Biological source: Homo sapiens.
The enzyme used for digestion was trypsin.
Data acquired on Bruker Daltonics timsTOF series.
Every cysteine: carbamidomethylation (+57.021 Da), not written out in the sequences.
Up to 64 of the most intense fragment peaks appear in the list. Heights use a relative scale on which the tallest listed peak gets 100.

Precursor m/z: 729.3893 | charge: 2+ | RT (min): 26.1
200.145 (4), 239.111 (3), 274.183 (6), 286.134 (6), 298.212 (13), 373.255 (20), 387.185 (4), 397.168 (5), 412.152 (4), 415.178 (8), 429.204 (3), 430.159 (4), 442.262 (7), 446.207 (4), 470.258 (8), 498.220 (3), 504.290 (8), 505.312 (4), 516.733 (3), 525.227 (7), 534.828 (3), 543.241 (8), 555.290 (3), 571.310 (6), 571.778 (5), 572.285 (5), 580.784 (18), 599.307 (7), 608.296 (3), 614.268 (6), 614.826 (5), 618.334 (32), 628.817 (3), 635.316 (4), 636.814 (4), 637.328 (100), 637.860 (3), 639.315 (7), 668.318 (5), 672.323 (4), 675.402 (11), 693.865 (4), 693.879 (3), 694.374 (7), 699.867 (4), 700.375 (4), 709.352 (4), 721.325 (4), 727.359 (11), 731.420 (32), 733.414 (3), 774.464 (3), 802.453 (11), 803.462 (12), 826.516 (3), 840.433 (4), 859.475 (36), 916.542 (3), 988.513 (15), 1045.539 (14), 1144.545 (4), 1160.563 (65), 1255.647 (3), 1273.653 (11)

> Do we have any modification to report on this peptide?
Yes (deamidation on N4).

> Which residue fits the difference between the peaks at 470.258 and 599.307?
The spacing comes out at 129.049. That corresponds to glutamate (E), residue mass 129.043.

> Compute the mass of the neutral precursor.
It comes to 1456.764 Da, via (m/z − 1.00728) × 2.

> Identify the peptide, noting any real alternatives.
#1 ALLN(+0.98)GEGAINMVVR - 99%

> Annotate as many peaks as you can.
mz,ion
274.183,y2
298.212,b3
373.255,y3
415.178,int. LN(+0.98)GE
442.262,a5
470.258,b5
504.290,y4
571.778,y11-H2O²⁺
572.285,y11-NH3²⁺
580.784,y11²⁺
599.307,b6
618.334,y5
628.817,y12-NH3²⁺
637.328,y12²⁺
693.879,y13²⁺
709.352,b8-H2O
727.359,b8
731.420,y6
802.453,y7
840.433,b9
859.475,y8
988.513,y9
1045.539,y10
1160.563,y11
1255.647,y12-H2O
1273.653,y12

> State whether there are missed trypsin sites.
Count: 0.